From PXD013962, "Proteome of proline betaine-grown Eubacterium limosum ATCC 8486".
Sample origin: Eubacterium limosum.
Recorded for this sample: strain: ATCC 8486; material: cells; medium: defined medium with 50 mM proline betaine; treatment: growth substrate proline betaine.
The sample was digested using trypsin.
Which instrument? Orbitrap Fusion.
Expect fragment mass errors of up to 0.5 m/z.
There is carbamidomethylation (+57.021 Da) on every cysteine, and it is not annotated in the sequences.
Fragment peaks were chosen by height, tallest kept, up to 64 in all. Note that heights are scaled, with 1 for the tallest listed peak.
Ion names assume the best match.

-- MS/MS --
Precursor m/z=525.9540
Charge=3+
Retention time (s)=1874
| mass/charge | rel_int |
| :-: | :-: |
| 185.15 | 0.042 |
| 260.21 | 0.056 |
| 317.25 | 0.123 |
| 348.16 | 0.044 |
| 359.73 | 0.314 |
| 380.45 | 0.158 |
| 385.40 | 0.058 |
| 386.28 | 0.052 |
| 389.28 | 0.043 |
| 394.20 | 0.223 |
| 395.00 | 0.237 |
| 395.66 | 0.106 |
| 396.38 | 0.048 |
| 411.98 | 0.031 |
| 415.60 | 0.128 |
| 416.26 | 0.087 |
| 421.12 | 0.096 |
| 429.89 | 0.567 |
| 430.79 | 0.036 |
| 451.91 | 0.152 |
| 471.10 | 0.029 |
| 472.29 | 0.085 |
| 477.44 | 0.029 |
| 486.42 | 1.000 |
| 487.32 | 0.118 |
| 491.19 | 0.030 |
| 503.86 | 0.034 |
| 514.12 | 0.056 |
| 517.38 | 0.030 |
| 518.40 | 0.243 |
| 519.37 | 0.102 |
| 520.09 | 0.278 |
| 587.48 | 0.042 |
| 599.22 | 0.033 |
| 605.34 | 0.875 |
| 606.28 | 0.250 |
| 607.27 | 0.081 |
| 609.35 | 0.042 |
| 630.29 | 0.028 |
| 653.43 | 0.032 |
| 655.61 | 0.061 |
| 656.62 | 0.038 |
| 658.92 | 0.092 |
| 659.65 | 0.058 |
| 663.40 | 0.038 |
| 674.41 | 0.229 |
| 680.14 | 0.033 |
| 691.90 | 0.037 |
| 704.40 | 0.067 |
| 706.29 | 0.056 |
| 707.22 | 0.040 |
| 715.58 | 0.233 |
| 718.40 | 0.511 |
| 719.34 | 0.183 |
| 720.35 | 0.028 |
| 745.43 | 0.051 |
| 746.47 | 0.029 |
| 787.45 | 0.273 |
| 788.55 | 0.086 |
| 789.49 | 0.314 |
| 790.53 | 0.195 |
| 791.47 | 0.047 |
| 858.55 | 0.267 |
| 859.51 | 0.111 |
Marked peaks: [(486.42, "b9^2"), (605.34, "y5"), (429.89, "b8^2"), (718.40, "y6"), (359.73, "y6^2"), (789.49, "y7"), (520.09, "prec-H2O^3"), (787.45, "b7"), (858.55, "b8"), (606.28, "y5 iso1"), (518.40, "y4"), (715.58, "b13^2"), (674.41, "b6"), (394.20, "b7^2"), (790.53, "y7 iso1"), (719.34, "y6 iso1"), (451.91, "y8^2"), (317.25, "b3"), (859.51, "b8 iso1"), (395.66, "y7^2"), (519.37, "y4 iso1"), (658.92, "b12^2"), (788.55, "b7 iso1"), (260.21, "y2"), (389.28, "y3")]
First choice: STKDELLAISEELK
P(correct): 0.99
Modifications: none
Theoretical neutral mass: 1574.8403 Da
Error: -0.1 ppm
Intensity explained: 75%
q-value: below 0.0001
Source protein: Diol dehydratase small subunit (pduE, A0AAC9QT38)
Taxon: Eubacterium limosum
Observed mass: 1574.840 Da